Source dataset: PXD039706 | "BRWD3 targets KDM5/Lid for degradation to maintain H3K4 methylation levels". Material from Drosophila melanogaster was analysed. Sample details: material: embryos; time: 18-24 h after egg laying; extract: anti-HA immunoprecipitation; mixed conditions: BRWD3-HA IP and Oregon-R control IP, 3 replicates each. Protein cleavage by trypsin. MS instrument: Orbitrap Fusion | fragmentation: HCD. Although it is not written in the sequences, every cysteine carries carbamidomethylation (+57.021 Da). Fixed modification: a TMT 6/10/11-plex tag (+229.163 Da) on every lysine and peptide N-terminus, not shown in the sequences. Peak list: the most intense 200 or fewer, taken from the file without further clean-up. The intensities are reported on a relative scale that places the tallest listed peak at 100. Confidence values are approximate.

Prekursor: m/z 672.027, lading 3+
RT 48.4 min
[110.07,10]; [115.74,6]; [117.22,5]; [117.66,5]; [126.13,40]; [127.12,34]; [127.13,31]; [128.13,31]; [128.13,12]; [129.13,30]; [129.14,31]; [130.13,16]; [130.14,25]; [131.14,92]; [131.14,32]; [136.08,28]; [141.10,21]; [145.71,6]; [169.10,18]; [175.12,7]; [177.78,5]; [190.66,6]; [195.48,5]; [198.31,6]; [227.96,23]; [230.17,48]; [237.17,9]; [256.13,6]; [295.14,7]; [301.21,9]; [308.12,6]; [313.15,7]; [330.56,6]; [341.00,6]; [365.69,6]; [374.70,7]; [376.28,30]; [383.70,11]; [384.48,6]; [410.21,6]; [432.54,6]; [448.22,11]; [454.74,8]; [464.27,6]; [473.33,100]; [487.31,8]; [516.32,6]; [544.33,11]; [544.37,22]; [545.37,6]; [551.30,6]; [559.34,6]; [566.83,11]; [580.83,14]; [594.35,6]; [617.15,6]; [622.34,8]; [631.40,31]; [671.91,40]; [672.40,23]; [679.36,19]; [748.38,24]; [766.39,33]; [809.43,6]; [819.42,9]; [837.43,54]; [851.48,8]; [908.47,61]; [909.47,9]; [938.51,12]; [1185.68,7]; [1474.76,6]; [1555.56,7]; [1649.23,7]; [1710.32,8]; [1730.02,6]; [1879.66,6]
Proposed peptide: AYSAGSAAPASGYSAPK
How sure: confident
Alternatives: none
Modifications: only the fixed ones; Calculated monoisotopic mass: 2013.0573 Da; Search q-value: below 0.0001; Protein's organism: Drosophila melanogaster; Residues the ladder does not order: P9-A10, G12-Y13
Peak assignments: [(376.28, "y(1)"), (473.33, "y(2)"), (237.17, "y(2)^2"), (544.37, "y(3)"), (631.40, "y(4)"), (851.48, "y(6)"), (938.51, "y(7)"), (301.21, "b(1)"), (464.27, "b(2)"), (551.30, "b(3)"), (622.34, "b(4)"), (679.36, "b(5)"), (766.39, "b(6)"), (837.43, "b(7)"), (908.47, "b(8)"), (748.38, "b(6)-H2O"), (819.42, "b(7)-H2O"), (594.35, "a(4)"), (809.43, "a(7)"), (141.10, "internal AP-CO"), (169.10, "internal AP"), (256.13, "internal PAS"), (308.12, "internal SGY"), (313.15, "internal PASG"), (136.08, "Imm-Y"), (230.17, "intact tag"), (126.13, "reporter"), (127.12, "reporter"), (127.13, "reporter"), (128.13, "reporter"), (128.13, "reporter"), (129.13, "reporter"), (129.14, "reporter"), (130.13, "reporter"), (130.14, "reporter"), (131.14, "reporter"), (131.14, "reporter"), (545.37, "y(3) iso1"), (909.47, "b(8) iso1")]